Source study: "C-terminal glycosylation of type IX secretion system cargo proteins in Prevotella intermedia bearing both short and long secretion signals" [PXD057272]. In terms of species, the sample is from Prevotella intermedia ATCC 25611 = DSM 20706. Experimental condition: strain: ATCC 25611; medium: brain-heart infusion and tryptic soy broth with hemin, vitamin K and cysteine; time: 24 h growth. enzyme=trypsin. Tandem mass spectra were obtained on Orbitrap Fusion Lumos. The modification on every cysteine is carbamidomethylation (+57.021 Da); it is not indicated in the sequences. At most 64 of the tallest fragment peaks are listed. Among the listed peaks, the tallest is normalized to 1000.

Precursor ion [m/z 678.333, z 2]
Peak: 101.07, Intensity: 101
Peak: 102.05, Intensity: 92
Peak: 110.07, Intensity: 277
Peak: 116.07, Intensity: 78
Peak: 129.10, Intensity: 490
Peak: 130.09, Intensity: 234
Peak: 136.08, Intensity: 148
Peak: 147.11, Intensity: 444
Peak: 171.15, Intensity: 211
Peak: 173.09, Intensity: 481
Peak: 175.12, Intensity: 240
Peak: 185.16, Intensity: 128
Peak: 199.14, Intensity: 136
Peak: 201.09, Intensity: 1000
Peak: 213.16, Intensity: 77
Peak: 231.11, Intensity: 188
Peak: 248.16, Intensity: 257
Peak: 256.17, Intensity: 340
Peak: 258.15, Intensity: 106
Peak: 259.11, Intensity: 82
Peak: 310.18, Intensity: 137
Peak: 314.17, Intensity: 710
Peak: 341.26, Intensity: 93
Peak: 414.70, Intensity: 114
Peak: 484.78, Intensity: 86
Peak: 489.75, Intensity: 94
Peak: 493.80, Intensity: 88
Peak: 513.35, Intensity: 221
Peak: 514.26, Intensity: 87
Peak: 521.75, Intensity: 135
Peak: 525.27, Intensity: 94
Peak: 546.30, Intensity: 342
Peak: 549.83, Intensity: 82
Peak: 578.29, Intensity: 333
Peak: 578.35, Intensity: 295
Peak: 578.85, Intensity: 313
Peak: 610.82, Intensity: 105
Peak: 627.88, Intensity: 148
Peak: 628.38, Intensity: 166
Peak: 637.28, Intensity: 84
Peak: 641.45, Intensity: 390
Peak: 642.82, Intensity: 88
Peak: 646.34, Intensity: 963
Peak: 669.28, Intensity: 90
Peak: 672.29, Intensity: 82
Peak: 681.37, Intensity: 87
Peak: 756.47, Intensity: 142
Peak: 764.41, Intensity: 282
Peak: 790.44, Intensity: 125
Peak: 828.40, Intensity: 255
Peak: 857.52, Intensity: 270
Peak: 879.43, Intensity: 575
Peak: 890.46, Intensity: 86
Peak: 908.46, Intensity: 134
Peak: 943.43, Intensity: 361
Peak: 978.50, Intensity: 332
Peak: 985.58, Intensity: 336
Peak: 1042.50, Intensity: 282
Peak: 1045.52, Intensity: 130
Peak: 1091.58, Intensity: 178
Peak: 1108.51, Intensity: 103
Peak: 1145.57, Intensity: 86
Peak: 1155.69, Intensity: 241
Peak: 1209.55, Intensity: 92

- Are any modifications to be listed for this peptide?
  Yep: oxidation on M6.

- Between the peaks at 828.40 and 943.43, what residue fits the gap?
  gap=115.03; residue=aspartate (D); residue mass=115.03

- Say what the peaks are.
    102.05 imm(E)
  129.10 y1-H2O
  130.09 y1-NH3
  136.08 imm(Y)
  147.11 y1
  173.09 a2
  201.09 b2
  248.16 y2
  314.17 b3
  414.70 y6++
  489.75 y8-CH4SO++
  521.75 y8++
  525.27 y4
  546.30 y9-CH4SO++
  578.29 y9++
  610.82 y10-CH4SO++
  642.82 y10++
  646.34 precursor-CH4SO++
  681.37 y5
  764.41 y6-CH4SO
  828.40 y6
  879.43 y7-CH4SO
  943.43 y7
  978.50 y8-CH4SO
  1042.50 y8
  1091.58 y9-CH4SO
  1108.51 b9
  1209.55 b10

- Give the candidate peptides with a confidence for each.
  AELVDM[+15.9949]RNYTK - 99%
Another precursor seems to contribute: VVGLQTDKPLKR [z=2] - y1 175.12, b2 199.14, b3 256.17, y4 513.35, y5 641.45, y6 756.47, y7 857.52, y8 985.58, y10 1155.69